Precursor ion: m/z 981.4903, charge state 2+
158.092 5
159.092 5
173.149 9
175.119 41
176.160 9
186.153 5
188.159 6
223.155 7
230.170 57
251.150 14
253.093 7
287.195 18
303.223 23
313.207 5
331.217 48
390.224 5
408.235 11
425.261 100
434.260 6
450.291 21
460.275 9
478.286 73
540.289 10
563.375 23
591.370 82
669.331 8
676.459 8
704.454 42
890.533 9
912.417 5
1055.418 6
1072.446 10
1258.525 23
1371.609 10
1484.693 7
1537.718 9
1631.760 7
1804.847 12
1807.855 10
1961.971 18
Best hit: [TMT6plex]-TFLIWC[Carbamidomethyl]NEEDHLR
Estimated probability: 0.99
Molecular formula: C85[13C]4H133N22[15N]O25S
Theoretical neutral mass: 1960.9668 Da
Mass error: -0.4 ppm
Intensity explained: 89%
Neutral mass: 1960.966 Da
Peak labels: y1-NH3 at 158.092 | immonium W at 159.092 | y1 at 175.119 | HL-CO internal at 223.155 | cleaved tag at 230.170 | HL internal at 251.150 | DH internal at 253.093 | a1 at 303.223 | b1 at 331.217 | y3-NH3 at 408.235 | y3 at 425.261 | a2 at 450.291 | b2-H2O at 460.275 | b2 at 478.286 | y4 at 540.289 | a3 at 563.375 | b3 at 591.370 | y5 at 669.331 | a4 at 676.459 | b4 at 704.454 | b5 at 890.533 | y7 at 912.417 | y8-NH3 at 1055.418 | y8 at 1072.446 | y9 at 1258.525 | y10 at 1371.609 | y11 at 1484.693 | b10 at 1537.718 | y12 at 1631.760 | prec at 1961.971

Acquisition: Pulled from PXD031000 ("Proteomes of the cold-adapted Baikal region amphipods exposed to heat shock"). Conditions of this sample: organism: Eulimnogammarus cyaneus; material: whole body; mixed conditions: heat shock (24.6 °C, 24 h), control 6 °C before and after exposition, pooled reference. The enzyme used for digestion was trypsin. Acquisition instrument: Q Exactive. Fragment peaks have been charge-reduced to 1+ wherever their charge could be determined.